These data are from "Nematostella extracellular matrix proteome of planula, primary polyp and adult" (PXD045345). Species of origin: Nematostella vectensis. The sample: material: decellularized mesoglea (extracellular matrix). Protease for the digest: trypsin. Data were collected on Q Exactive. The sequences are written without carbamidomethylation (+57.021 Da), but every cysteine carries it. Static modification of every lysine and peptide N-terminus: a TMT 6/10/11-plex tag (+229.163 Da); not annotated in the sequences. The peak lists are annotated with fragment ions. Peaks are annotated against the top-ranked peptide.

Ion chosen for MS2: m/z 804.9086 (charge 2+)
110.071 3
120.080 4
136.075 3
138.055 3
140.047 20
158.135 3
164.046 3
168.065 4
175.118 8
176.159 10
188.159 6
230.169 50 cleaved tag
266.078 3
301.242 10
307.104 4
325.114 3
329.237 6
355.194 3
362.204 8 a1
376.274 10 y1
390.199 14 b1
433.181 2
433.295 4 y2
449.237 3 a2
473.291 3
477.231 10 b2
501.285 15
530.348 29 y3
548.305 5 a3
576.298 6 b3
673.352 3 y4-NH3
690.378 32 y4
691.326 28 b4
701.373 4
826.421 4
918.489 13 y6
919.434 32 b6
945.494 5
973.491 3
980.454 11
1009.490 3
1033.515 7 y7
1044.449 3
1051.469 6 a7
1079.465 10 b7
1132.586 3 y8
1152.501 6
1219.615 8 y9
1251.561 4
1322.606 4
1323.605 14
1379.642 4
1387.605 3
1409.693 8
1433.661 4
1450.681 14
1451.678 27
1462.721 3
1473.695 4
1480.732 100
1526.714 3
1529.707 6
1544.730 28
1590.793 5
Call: CSVDLDCPGK (99%)
Mods: only the fixed ones
Chemical formula: C61[13C]8H115N15[15N]2O22S2
Precursor mass error: -1.7 ppm
Cleavages seen: 8 of 9
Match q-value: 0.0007
Peptide ends: one end was not made by the enzyme
Order taken from the database: L5-D6